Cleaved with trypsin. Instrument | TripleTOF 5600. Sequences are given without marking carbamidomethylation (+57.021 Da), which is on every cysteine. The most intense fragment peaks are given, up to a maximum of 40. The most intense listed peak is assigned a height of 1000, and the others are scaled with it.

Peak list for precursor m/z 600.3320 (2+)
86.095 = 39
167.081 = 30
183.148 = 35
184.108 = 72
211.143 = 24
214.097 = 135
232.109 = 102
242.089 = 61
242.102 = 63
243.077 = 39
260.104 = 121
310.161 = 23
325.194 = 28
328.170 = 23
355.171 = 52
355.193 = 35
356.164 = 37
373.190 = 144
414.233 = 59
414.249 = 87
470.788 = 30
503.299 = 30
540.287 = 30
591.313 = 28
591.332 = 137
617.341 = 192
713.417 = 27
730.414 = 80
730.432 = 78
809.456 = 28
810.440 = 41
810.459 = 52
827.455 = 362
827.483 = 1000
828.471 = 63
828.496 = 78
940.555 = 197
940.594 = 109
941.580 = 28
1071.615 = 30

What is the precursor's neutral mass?
Evaluating 2 × (m/z − 1.00728) gives 1198.649 Da.

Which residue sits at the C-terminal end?
Arginine (R).

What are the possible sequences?
QMLPLNTNIR (0.99)

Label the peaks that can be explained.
[(86.095, "immonium L/I"), (211.143, "int. LP"), (232.109, "a2"), (243.077, "b2-NH3"), (260.104, "b2"), (356.164, "b3-NH3"), (373.190, "b3"), (414.233, "y7^2+"), (470.788, "y8^2+"), (503.299, "y4"), (591.332, "prec-H2O^2+"), (617.341, "y5"), (730.414, "y6"), (809.456, "y7-H2O"), (810.440, "y7-NH3"), (827.483, "y7"), (940.555, "y8"), (1071.615, "y9")]

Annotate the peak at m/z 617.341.
It is y5 at m/z 617.341: the last 5 residues (NTNIR), charge 1+.

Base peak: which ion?
At m/z 827.483: y7, corresponding to the last 7 residues (PLNTNIR), charge 1+.